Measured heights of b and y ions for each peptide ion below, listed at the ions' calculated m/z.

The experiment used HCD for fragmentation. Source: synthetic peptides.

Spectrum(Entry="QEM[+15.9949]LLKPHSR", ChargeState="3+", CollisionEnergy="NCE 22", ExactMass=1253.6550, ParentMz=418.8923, mz=[175.1190,200.1086,248.6350,258.1085,262.1510,312.6824,369.2245,380.2071,399.2099,405.1439,425.7665,496.2627,497.2629,499.2842,518.2279,563.8055,624.3576,631.3120,737.4417], intensity=[2,2,61,11,8,69,44,2,13,4,57,100,24,69,7,25,7,8,2], annotation=["y1","y3²⁺","y4²⁺","b2","y2","y5²⁺","y6²⁺","b6²⁺","y3","b3","y7²⁺","y4","b8²⁺","y8²⁺","b4","y9²⁺","y5","b5","y6"])

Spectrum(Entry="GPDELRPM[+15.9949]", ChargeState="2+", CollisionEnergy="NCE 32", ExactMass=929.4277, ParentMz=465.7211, mz=[155.0815,166.0532,263.1060,270.1085,399.1510,419.2071,437.2104,512.2351,532.2912,661.3338,668.3362,776.3607], intensity=[26,3,28,28,7,27,23,2,49,35,13,100], annotation=["b2","y1","y2","b3","b4","y3","y7²⁺","b5","y4","y5","b6","y6"])

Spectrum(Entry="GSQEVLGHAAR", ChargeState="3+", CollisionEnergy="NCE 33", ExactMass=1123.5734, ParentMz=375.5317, mz=[145.0608,175.1190,227.6297,246.1561,256.1404,273.1194,312.6824,317.1932,362.2166,426.7379,454.2521,511.2736,624.3576,723.4260,852.4686], intensity=[18,22,45,14,44,1,42,56,11,2,24,100,55,15,3], annotation=["b2","y1","y4²⁺","y2","y5²⁺","b3","y6²⁺","y3","y7²⁺","y8²⁺","y4","y5","y6","y7","y8"])

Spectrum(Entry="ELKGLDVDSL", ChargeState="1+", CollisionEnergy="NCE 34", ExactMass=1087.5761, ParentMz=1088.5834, mz=[219.1339,243.1339,334.1609,371.2289,428.2504,541.3344,656.3614,718.3618,755.4298,846.4567,870.4567,957.4888,959.5408], intensity=[9,13,6,27,99,78,76,10,38,100,35,22,11], annotation=["y2","b2","y3","b3","b4","b5","b6","y7","b7","y8","b8","b9","y9"])